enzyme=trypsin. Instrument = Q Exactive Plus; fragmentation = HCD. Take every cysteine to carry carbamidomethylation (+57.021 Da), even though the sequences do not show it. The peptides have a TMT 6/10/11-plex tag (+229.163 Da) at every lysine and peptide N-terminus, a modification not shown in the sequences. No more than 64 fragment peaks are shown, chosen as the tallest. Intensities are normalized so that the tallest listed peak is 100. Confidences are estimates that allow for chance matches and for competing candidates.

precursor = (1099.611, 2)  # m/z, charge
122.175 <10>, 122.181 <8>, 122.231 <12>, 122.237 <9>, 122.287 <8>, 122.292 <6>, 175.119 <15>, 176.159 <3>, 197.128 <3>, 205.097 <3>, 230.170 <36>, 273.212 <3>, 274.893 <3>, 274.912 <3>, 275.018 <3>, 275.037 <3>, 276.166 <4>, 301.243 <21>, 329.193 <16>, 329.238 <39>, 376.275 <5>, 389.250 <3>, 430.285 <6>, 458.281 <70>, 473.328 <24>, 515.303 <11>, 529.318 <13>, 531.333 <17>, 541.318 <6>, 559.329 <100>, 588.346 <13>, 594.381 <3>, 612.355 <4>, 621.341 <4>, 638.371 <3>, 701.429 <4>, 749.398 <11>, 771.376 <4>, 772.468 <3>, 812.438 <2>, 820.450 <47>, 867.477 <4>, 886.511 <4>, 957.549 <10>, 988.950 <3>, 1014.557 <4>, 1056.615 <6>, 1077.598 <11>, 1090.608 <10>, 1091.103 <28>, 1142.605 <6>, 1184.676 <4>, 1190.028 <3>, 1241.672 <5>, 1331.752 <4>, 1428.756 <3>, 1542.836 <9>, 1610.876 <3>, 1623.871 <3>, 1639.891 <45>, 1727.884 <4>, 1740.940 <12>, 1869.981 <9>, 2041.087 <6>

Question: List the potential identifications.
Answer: VETPPNFQVANAIGAALTR (very high, 99%)

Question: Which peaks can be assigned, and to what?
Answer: y1 (175.119) | cleaved tag (230.170) | y2 (276.166) | a1 (301.243) | b1 (329.238) | y3 (389.250) | a2 (430.285) | b2 (458.281) | b3-H2O (541.318) | b3 (559.329) | y6 (588.346) | b4-H2O (638.371) | y7 (701.429) | y8 (772.468) | y16^2 (820.450) | b6 (867.477) | y9 (886.511) | y10 (957.549) | y11 (1056.615) | p-H2O^2 (1090.608) | p-NH3^2 (1091.103) | b8 (1142.605) | y12 (1184.676) | b9 (1241.672) | y13 (1331.752) | y14-NH3 (1428.756) | y15 (1542.836) | b13 (1610.876) | y16 (1639.891) | y17 (1740.940) | y18 (1869.981)

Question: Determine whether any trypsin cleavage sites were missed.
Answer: No, none.

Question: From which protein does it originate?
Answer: Hydantoinase/oxoprolinase family protein (DQK91_07340, A0A6P1ZMB1), residues 439 to 457.

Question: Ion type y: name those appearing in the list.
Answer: y1, y2, y3, y6, y7, y8, y9, y10, y11, y12, y13, y15, y16, y17 and y18.

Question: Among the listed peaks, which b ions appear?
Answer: b1, b2, b3, b6, b8, b9 and b13.